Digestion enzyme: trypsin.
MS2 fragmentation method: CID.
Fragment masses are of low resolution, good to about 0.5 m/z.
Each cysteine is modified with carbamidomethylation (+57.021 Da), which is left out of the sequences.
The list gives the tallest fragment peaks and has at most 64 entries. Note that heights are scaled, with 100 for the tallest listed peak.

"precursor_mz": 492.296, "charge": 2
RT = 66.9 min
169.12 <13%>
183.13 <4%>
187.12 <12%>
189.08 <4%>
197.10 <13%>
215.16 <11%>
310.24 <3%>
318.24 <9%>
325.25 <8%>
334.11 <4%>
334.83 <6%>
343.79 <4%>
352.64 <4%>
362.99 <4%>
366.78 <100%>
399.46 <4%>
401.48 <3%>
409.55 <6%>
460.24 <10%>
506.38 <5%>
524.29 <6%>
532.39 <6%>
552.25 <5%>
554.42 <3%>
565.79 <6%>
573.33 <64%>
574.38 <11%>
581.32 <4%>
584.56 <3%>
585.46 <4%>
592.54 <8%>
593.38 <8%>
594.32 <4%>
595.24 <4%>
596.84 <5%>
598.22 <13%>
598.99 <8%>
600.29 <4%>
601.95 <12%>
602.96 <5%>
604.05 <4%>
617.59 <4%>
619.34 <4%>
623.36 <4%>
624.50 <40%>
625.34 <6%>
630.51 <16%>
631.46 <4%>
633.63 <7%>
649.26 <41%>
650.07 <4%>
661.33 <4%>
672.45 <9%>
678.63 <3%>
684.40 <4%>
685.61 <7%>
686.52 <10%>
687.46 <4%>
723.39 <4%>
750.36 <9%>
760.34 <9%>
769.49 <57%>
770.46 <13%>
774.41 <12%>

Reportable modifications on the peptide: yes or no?
No, none.

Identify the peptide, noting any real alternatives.
TLPVLGQQK (fairly high)

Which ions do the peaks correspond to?
573.33 = y5, 769.49 = y7, 770.46 = y7 isotope, 197.10 = b2-H2O, 187.12 = a2, 574.38 = y5 isotope, 215.16 = b2, 460.24 = y4, 672.45 = y6, 524.29 = b5, 506.38 = b5-H2O, 581.32 = b6

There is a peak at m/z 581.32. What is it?
The ion at m/z 581.32 is b6, corresponding to the first 6 residues (TLPVLG), charge 1+.